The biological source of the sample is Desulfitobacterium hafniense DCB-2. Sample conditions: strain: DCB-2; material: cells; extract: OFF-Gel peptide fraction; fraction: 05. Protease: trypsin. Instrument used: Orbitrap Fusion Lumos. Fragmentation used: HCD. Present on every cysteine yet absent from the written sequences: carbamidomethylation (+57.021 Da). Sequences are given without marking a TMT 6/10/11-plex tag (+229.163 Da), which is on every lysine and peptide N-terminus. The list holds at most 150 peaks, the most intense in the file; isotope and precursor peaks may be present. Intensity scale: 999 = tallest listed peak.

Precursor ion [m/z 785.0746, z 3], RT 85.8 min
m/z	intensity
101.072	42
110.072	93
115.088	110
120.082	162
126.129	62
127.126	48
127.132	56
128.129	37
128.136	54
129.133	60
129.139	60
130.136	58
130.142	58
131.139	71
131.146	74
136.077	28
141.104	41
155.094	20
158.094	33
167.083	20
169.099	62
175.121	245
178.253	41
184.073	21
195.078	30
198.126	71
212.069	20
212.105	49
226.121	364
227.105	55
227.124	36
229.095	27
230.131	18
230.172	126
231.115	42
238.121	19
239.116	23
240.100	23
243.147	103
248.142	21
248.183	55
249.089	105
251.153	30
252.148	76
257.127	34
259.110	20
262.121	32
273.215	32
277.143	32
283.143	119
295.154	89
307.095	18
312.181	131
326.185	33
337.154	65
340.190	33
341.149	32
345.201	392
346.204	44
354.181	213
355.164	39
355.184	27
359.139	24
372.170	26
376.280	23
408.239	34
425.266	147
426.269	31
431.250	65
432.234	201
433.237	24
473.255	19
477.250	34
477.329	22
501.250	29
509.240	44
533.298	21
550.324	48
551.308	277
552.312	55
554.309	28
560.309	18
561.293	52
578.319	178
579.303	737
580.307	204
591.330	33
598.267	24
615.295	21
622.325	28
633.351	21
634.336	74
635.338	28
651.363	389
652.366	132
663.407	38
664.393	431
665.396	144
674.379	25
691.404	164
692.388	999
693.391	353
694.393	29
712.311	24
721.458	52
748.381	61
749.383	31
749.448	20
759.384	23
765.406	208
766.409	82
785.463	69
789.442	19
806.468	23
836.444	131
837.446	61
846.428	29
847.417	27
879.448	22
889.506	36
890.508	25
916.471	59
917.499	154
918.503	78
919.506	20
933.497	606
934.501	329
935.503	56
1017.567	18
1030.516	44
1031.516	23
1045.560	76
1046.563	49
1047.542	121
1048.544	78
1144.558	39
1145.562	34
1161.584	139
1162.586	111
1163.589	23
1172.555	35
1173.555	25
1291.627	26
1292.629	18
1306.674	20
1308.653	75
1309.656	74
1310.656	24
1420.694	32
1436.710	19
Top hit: N[+0.9840]SFIPQQFNNPANPEIHR, 99%
Mods: deamidation on N1 | Elemental formula: C102[13C]4H158N29[15N]O31 | Monoisotopic mass: 2352.1814 Da | Matched intensity: 84% | Taxon: Desulfitobacterium hafniense | Precursor neutral mass: 2352.202 Da | Residues the ladder does not order: none
Peak labels:
| m/z | ion |
|---|---|
| 175.12 | y1 |
| 312.18 | y2 |
| 425.27 | y3 |
| 554.31 | y4 |
| 651.36 | y5 |
| 326.19 | y5^2+ |
| 765.41 | y6 |
| 836.44 | y7 |
| 933.50 | y8 |
| 1047.54 | y9 |
| 1161.58 | y10 |
| 1308.65 | y11 |
| 1436.71 | y12 |
| 345.20 | b1 |
| 432.23 | b2 |
| 579.30 | b3 |
| 692.39 | b4 |
| 789.44 | b5 |
| 917.50 | b6 |
| 1045.56 | b7 |
| 1306.67 | b9 |
| 158.09 | y1-NH3 |
| 295.15 | y2-NH3 |
| 408.24 | y3-NH3 |
| 633.35 | y5-H2O |
| 634.34 | y5-NH3 |
| 748.38 | y6-NH3 |
| 916.47 | y8-NH3 |
| 1030.52 | y9-NH3 |
| 1144.56 | y10-NH3 |
| 1291.63 | y11-NH3 |
| 879.45 | y15-NH3^2+ |
| 561.29 | b3-H2O |
| 674.38 | b4-H2O |
| 551.31 | a3 |
| 664.39 | a4 |
| 889.51 | a6 |
| 1017.57 | a7 |
| 141.10 | internal PA-CO |
| 169.10 | internal PA |
| 198.13 | internal PQ-CO |
| 212.11 | internal NP |
| 226.12 | internal PQ |
| 227.11 | internal PE |
| 229.10 | internal NN |
| 251.15 | internal IH |
| 257.13 | internal QQ |
| 262.12 | internal FN |
| 283.14 | internal NPA |
| 340.19 | internal PEI |
| 341.15 | internal NPE |
| 354.18 | internal PQQ |
| 477.25 | internal PEIH |
| 501.25 | internal PQQF |
| 509.24 | internal PANPE |
| 615.30 | internal PQQFN |
| 622.33 | internal PANPEI |
| 101.07 | Q immonium |
| 110.07 | H immonium |
| 120.08 | F immonium |
| 230.17 | cleaved tag |
| 126.13 | reporter |
| 127.13 | reporter |
| 127.13 | reporter |
| 128.13 | reporter |
| 128.14 | reporter |
| 129.13 | reporter |
| 129.14 | reporter |
| 130.14 | reporter |
| 130.14 | reporter |
| 131.14 | reporter |
| 131.15 | reporter |
| 227.12 | internal PQ isotope |
| 346.20 | b1 isotope |
| 355.18 | internal PQQ isotope |
| 426.27 | y3 isotope |
| 433.24 | b2 isotope |
| 552.31 | a3 isotope |
| 580.31 | b3 isotope |
| 635.34 | y5-NH3 isotope |
| 652.37 | y5 isotope |
| 665.40 | a4 isotope |
| 693.39 | b4 isotope |
| 694.39 | b4 2nd isotope |
| 749.38 | y6-NH3 isotope |
| 766.41 | y6 isotope |
| 837.45 | y7 isotope |
| 890.51 | a6 isotope |
| 918.50 | b6 isotope |
| 919.51 | b6 2nd isotope |
| 934.50 | y8 isotope |
| 935.50 | y8 2nd isotope |
| 1031.52 | y9-NH3 isotope |
| 1046.56 | b7 isotope |
| 1048.54 | y9 isotope |
| 1145.56 | y10-NH3 isotope |
| 1162.59 | y10 isotope |
| 1163.59 | y10 2nd isotope |
| 1292.63 | y11-NH3 isotope |
| 1309.66 | y11 isotope |
| 1310.66 | y11 2nd isotope |